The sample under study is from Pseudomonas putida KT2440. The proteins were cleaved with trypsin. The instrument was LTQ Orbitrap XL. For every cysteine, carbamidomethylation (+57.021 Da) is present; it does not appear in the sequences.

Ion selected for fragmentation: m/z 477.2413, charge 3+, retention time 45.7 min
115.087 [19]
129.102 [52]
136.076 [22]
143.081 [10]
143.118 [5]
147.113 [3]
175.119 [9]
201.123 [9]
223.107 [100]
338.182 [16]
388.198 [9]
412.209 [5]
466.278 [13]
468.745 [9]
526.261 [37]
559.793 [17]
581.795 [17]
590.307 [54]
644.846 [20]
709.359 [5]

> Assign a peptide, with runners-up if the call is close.
SYKDLNNEKYR, probability 0.99

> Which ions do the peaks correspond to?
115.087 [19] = ?
129.102 [52] = ?
136.076 [22] = Y immonium
143.081 [10] = ?
143.118 [5] = ?
147.113 [3] = ?
175.119 [9] = y1
201.123 [9] = ?
223.107 [100] = a2
338.182 [16] = y2
388.198 [9] = ?
412.209 [5] = y6++
466.278 [13] = y3
468.745 [9] = y7++
526.261 [37] = y8++
559.793 [17] = ?
581.795 [17] = y9-NH3++
590.307 [54] = y9++
644.846 [20] = ?
709.359 [5] = y5